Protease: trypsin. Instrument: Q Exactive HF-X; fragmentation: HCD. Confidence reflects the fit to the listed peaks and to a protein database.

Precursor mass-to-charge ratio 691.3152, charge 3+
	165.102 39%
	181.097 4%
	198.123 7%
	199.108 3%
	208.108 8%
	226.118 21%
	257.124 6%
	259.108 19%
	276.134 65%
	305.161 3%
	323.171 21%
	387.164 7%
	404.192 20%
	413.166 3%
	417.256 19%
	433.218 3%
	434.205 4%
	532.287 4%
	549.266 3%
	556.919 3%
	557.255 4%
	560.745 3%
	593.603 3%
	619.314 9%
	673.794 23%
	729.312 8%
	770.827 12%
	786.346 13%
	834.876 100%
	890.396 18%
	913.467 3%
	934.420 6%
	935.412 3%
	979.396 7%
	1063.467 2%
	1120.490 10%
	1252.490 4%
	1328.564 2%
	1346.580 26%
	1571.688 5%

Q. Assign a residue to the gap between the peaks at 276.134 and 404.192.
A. The residue mass of glutamine (Q) is 128.059, which matches the gap of 128.058.

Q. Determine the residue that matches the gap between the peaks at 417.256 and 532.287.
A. The match is aspartate (D): gap 115.031, residue mass 115.027.

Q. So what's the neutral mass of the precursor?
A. 2070.924 Da [(m/z − 1.00728) × 3].

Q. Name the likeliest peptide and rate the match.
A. {"FQQPPQPEGEEDASDGGRK": "99%"}

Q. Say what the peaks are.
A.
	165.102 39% unknown
	181.097 4% unknown
	198.123 7% QP-CO internal
	199.108 3% unknown
	208.108 8% unknown
	226.118 21% QP internal
	257.124 6% QQ internal
	259.108 19% b2-NH3
	276.134 65% b2
	305.161 3% unknown
	323.171 21% QPP internal
	387.164 7% b3-NH3
	404.192 20% b3
	413.166 3% PEGE internal
	417.256 19% y4
	433.218 3% unknown
	434.205 4% unknown
	532.287 4% y5
	549.266 3% PPQPE internal
	556.919 3% y16+++
	557.255 4% y16+++ 13C
	560.745 3% y11++
	593.603 3% unknown
	619.314 9% y6
	673.794 23% y13++
	729.312 8% y14-NH3++
	770.827 12% unknown
	786.346 13% y15++
	834.876 100% y16++
	890.396 18% y17-NH3++
	913.467 3% unknown
	934.420 6% y9
	935.412 3% unknown
	979.396 7% unknown
	1063.467 2% y10
	1120.490 10% y11
	1252.490 4% unknown
	1328.564 2% y13-H2O
	1346.580 26% y13
	1571.688 5% y15